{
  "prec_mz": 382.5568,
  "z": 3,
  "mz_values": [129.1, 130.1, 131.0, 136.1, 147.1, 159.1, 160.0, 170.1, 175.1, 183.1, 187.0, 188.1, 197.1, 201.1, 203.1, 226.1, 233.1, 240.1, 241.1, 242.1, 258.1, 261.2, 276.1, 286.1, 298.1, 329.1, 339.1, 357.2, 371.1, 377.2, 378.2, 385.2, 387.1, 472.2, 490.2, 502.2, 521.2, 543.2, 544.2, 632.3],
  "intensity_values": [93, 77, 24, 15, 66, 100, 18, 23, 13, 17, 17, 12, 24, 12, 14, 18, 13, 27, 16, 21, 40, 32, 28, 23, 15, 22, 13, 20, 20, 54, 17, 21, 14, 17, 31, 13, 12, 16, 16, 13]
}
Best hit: IKEVWLTEK [99%]
Molecular formula: C54H88N12O15; Theoretical neutral mass: 1144.6492 Da; Matched intensity: 48%; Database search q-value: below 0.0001; Protein's organism: Trichodesmium erythraeum; Measured neutral mass: 1144.649 Da
Fragment ions: {"159.1": "W immonium", "129.1": "y1-H2O", "147.1": "y1", "377.2": "y3", "258.1": "y2-H2O", "490.2": "y4", "276.1": "y2", "329.1": "b5++", "385.2": "b6++", "242.1": "b2", "371.1": "b3", "378.2": "y3 isotope"}

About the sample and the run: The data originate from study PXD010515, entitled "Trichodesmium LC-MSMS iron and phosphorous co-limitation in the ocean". The sample was sourced from Trichodesmium erythraeum IMS101. The sample: strain: IMS101. Proteins were subjected to digestion with trypsin. The mass spectrometer used for acquisition was Orbitrap Fusion. Expect fragment mass errors of up to 0.5 m/z.